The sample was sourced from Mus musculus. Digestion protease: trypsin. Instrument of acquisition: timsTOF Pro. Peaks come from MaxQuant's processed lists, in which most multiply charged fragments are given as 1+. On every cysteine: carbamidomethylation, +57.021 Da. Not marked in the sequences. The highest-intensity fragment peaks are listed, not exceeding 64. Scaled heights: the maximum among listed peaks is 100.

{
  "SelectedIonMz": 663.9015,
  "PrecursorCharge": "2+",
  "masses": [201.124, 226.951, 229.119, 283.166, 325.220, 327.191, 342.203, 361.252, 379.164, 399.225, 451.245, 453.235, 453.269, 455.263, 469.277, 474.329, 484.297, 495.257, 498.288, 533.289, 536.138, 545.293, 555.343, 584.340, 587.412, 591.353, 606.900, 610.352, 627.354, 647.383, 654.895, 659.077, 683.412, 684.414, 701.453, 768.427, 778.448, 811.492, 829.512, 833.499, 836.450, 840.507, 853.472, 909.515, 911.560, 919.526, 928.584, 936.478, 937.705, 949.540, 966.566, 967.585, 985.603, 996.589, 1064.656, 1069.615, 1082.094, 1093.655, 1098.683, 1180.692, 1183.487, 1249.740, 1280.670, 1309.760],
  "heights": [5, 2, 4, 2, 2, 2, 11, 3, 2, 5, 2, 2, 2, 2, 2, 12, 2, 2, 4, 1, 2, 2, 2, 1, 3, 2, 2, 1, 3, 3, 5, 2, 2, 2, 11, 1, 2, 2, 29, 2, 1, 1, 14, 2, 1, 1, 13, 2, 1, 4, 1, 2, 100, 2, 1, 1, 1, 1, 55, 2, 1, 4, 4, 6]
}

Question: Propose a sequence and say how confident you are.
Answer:
- DLIGVQNLLK(+86.04)K, high, 90%

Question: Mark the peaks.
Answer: y3 at 474.329 | y4 at 587.412 | y5 at 701.453 | y6 at 829.512 | y7 at 928.584 | y8 at 985.603 | y9 at 1098.683 | b2 at 229.119 | b3 at 342.203 | b4 at 399.225 | b5 at 498.288 | b8 at 853.472 | b9 at 966.566 | b10 at 1180.692 | y7-NH3 at 911.560 | b8-NH3 at 836.450 | b9-NH3 at 949.540 | a2 at 201.124 | parent-H2O²⁺ at 654.895 | internal VQNL at 455.263 | internal QNLL at 469.277

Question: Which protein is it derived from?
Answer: Spectrin alpha chain, non-erythrocytic 1 (Sptan1, P16546), residues 815 to 825.

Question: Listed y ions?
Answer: y3, y4, y5, y6, y7, y8 and y9.